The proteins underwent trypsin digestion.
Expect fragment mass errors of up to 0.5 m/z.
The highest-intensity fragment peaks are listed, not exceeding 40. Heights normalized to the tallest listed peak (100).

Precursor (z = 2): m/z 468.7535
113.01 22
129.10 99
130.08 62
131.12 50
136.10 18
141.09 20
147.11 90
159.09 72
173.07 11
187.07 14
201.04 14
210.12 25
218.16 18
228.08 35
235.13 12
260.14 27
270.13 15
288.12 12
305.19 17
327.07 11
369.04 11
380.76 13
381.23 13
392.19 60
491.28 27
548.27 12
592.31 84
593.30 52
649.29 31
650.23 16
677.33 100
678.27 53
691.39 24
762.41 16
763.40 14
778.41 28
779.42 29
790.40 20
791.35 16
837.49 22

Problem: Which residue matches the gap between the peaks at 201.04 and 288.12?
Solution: The difference is 87.08, which corresponds to serine (S), residue mass 87.03.

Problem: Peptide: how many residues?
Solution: The peptide has 9 residues.

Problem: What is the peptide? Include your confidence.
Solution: TVSQSSSLK (90%)

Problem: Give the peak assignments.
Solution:
129.10,y1-H2O
147.11,y1
173.07,a2
201.04,b2
260.14,a3 or y2
270.13,b3-H2O
288.12,b3
649.29,y6
650.23,y6 M+1
677.33,b7
678.27,b7 M+1
762.41,a8
790.40,b8

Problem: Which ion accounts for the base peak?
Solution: The identity of the m/z 677.33 peak is b7: the first 7 residues (TVSQSSS), charge 1+.

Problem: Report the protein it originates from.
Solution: AF4/FMR2 family member 4 (Aff4, Q9ESC8), residues 829 to 837.

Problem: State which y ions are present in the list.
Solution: y1 and y6.

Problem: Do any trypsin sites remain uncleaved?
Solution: There are none.